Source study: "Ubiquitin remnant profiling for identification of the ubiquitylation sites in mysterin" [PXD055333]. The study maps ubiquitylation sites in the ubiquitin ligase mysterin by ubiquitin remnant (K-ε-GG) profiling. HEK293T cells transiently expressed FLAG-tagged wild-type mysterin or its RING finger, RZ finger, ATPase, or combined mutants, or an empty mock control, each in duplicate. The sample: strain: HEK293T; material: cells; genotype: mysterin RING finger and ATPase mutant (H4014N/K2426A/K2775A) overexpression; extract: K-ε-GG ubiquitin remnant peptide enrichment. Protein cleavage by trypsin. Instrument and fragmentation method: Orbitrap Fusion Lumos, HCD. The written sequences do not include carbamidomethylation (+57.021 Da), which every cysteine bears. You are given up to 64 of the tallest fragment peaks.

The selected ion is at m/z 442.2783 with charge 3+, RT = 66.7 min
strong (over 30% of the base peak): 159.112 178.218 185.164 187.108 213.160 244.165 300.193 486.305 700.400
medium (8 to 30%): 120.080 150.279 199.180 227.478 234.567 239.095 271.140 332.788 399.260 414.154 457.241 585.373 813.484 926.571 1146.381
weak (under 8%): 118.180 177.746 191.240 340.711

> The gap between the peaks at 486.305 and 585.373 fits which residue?
The gap amounts to 99.068; the matching residue is valine (V) at residue mass 99.068.

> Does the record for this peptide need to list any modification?
Reportable modification: yes; a diglycine remnant of ubiquitin on K9.

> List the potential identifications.
SVLVIIDVK[GG]PK
How sure: 99%

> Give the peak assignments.
a2 at 159.112 | y5 at 700.400 | y2 at 244.165 | int VL-CO at 185.164 | int VL at 213.160 | y3 at 486.305 | b2 at 187.108 | b3 at 300.193 | b4 at 399.260 | y6 at 813.484 | y4 at 585.373 | y7 at 926.571 | int DVK[GG] at 457.241

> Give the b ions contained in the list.
b2, b3 and b4.